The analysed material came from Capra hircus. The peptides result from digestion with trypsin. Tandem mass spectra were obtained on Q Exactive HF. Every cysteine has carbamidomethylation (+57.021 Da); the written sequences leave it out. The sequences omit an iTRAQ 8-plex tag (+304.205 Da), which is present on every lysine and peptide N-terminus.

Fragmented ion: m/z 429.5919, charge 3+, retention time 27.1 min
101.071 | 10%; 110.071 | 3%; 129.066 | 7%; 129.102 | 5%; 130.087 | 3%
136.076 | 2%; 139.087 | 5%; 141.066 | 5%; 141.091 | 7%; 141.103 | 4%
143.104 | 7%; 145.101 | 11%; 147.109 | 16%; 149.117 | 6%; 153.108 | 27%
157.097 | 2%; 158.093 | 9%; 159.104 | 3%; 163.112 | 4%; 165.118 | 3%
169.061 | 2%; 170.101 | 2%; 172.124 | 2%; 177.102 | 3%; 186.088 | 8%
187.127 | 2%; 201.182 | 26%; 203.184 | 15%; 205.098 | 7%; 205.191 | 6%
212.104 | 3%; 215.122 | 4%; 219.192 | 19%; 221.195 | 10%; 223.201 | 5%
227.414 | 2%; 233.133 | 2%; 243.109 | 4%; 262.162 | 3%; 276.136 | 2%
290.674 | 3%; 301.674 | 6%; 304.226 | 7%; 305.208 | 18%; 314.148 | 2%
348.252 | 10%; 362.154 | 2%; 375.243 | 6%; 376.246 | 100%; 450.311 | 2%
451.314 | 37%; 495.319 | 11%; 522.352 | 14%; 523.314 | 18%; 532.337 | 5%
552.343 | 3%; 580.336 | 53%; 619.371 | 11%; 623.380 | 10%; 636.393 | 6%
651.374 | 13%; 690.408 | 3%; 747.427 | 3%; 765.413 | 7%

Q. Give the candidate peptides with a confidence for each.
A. AFGANAK (confidence 99%)

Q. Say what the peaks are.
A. {"451.314": "y1", "522.352": "y2", "636.393": "y3", "376.246": "b1", "523.314": "b2", "580.336": "b3", "651.374": "b4", "765.413": "b5", "619.371": "y3-17", "690.408": "y4-17", "747.427": "y5-17", "348.252": "a1", "495.319": "a2", "552.343": "a3", "623.380": "a4", "101.071": "GA-28 internal", "129.066": "GA internal", "158.093": "AN-28 internal", "186.088": "AN internal", "243.109": "GAN internal", "305.208": "intact tag"}

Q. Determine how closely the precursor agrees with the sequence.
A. Using the theoretical m/z of 429.5941, one obtains an error of -5.1 ppm.

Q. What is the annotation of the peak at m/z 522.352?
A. That peak, m/z 522.352, is y2: the last 2 residues (AK), charge 1+.

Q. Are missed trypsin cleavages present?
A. Zero missed sites.